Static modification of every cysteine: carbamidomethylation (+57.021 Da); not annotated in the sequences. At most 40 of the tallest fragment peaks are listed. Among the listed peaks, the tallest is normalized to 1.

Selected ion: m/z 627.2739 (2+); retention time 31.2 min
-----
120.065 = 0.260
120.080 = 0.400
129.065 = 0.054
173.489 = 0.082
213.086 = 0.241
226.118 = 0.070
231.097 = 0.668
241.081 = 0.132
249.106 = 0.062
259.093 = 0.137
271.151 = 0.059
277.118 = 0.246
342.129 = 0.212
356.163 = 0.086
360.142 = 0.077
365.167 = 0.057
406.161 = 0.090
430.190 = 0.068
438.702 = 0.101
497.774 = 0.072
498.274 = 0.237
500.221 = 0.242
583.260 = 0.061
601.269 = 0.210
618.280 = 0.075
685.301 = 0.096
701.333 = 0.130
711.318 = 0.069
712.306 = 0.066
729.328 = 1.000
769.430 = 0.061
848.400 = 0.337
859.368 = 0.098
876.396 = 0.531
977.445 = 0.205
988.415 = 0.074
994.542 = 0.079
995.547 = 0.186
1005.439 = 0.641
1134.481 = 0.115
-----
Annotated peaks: 120.07 y1 | 249.11 y2 | 271.15 b2 | 500.22 b4 | 601.27 b5 | 729.33 b6 | 365.17 b6^2+ | 876.40 b7 | 438.70 b7^2+ | 1005.44 b8 | 1134.48 b9 | 231.10 y2-H2O | 360.14 y3-H2O | 583.26 b5-H2O | 711.32 b6-H2O | 712.31 b6-NH3 | 356.16 b6-H2O^2+ | 859.37 b7-NH3 | 430.19 b7-NH3^2+ | 988.42 b8-NH3 | 701.33 a6 | 848.40 a7 | 977.45 a8 | 241.08 int(EE-H2O) | 259.09 int(EE) | 277.12 int(FE) | 406.16 int(FEE) | 120.08 F immonium
Putative peptide: NRNDTQFEET
Probability: 99%
Competing matches: none in contention
Formula: C50H76N16O22
Calculated monoisotopic mass: 1252.5320 Da
Mass error: +1.0 ppm
Explained intensity: 81%
Bond coverage: 7 of 9
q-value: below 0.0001
Protein match: Programmed cell death 1 ligand 1 (Cd274, Q9EP73)
Precursor neutral mass: 1252.533 Da

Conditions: Source species: Mus musculus. The peptides come from proteins digested with trypsin. Data were collected with HCD fragmentation on Orbitrap Fusion Lumos.